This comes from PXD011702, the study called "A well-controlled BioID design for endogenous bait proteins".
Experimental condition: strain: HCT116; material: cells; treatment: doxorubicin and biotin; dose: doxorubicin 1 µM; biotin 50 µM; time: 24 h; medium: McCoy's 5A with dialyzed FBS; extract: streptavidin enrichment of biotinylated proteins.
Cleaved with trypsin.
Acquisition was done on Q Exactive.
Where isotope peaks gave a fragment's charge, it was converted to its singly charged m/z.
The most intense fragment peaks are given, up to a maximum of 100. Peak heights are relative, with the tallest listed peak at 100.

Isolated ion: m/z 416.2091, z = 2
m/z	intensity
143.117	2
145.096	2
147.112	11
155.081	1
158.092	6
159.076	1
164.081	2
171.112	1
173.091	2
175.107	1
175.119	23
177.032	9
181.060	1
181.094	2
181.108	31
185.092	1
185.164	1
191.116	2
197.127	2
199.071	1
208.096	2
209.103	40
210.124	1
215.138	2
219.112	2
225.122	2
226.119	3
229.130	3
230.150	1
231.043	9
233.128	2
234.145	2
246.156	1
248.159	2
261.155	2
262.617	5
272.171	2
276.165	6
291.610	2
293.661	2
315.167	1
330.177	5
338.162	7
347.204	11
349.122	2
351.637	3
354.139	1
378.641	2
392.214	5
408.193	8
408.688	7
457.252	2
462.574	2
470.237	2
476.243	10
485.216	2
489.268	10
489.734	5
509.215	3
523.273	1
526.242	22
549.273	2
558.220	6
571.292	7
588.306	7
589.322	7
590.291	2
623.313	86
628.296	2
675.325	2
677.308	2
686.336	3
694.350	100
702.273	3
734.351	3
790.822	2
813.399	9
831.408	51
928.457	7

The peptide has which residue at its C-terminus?
Arginine (R)

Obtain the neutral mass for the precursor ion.
With 1.00728 as the proton mass, (m/z − 1.00728) × 2 = 830.404 Da.

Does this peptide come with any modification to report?
Modifications to report: none.

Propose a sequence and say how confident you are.
HAFETAR (0.99)

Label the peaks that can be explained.
y6 (694.350); y5 (623.313); parent (831.408); b2 (209.103); a2 (181.108); y1 (175.119); y3 (347.204); y4 (476.243); b3-H2O (338.162); y1-NH3 (158.092); y3-NH3 (330.177); y2-NH3 (229.130); TA internal (173.091); AF-CO internal (191.116); AF internal (219.112); b4 (485.216); TA-CO internal (145.096); y2 (246.156); TA-H2O internal (155.081)